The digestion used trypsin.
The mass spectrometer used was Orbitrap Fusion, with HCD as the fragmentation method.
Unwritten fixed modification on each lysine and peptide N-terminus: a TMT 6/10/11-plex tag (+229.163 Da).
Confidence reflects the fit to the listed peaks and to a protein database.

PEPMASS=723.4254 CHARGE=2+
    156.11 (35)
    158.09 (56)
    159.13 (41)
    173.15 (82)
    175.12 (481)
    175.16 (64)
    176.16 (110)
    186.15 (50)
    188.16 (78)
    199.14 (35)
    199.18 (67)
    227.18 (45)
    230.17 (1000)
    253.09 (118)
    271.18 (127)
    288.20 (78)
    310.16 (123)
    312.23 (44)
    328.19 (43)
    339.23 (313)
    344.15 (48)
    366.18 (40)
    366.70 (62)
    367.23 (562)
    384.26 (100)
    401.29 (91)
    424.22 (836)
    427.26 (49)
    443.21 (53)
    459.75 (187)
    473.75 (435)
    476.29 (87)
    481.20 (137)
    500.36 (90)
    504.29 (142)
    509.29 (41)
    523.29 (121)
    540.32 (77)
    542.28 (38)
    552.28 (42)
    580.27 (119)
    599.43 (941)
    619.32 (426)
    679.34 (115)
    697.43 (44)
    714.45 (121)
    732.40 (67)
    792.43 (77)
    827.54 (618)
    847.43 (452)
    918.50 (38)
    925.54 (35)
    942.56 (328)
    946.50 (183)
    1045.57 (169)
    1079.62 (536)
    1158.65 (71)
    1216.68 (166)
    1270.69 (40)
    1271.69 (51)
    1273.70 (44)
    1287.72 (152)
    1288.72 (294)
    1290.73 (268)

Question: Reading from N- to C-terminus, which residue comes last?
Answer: Arginine, R.

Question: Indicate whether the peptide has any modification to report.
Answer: No modification to report.

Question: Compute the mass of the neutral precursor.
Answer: Mass (neutral) 1444.836 Da, computed as (m/z − 1.00728) × 2.

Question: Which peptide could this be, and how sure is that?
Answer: HHDIDVVLIR (secure, 99%)

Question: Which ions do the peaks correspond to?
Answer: 230.17 cleaved tag | 599.43 y5 | 424.22 b5(2+) | 827.54 y7 | 367.23 b1 | 1079.62 y9 | 175.12 y1 | 847.43 b5 | 473.75 b6(2+) | 619.32 b3 | 942.56 y8 | 339.23 a1 | 946.50 b6 | 1045.57 b7 | 504.29 b2 | 481.20 internal-HDID | 271.18 y2-17 | 714.45 y6 | 523.29 b7(2+) | 253.09 internal-HD | 384.26 y3-17 | 401.29 y3 | 500.36 y4 | 476.29 a2 | 288.20 y2 | 540.32 y9(2+) | 1158.65 b8 | 732.40 b4 | 199.18 internal-LI-28 | 158.09 y1-17 | 443.21 internal-DIDV | 427.26 internal-IDVV | 344.15 internal-DID | 227.18 internal-LI | 312.23 internal-VVL | 697.43 y6-17 | 328.19 internal-IDV | 366.18 internal-HDI | 918.50 a6 | 199.14 internal-VV | 925.54 y8-17

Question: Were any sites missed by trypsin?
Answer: No missed sites.